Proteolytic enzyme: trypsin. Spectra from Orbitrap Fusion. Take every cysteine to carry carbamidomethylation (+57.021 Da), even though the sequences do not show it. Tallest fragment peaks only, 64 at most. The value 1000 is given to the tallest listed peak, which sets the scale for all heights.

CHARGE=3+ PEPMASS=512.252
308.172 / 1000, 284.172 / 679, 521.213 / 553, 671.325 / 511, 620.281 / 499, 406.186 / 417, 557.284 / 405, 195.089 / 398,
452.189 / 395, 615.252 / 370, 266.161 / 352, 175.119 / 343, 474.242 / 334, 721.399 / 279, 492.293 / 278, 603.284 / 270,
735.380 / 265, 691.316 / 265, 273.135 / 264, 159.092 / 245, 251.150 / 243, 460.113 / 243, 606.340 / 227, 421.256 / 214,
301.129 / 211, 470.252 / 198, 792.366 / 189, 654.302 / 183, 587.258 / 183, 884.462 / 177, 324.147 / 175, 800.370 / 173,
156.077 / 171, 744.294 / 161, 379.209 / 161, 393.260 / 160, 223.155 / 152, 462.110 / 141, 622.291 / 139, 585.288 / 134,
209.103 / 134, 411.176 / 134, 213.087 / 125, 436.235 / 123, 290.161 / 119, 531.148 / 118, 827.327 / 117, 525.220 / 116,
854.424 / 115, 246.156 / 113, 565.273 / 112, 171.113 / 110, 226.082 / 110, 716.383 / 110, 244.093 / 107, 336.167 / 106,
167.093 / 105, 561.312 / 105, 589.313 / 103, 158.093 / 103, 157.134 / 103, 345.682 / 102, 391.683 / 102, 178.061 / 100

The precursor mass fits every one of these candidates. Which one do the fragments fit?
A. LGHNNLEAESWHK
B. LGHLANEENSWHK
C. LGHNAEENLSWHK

Option: B; peptide: LGHLANEENSWHK.

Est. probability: 0.99
Peak assignments: {"159.092": "imm W", "171.113": "b2", "266.161": "y2-H2O", "284.172": "y2", "290.161": "b3-H2O", "308.172": "b3", "336.167": "y5^2+", "379.209": "internal GHLA", "391.683": "y6-H2O^2+", "393.260": "a4", "411.176": "internal SWH", "421.256": "b4", "470.252": "y3", "492.293": "b5", "525.220": "internal NSWH", "557.284": "y4", "589.313": "b6-NH3", "606.340": "b6", "654.302": "y5-NH3", "671.325": "y5", "735.380": "b7", "800.370": "y6"}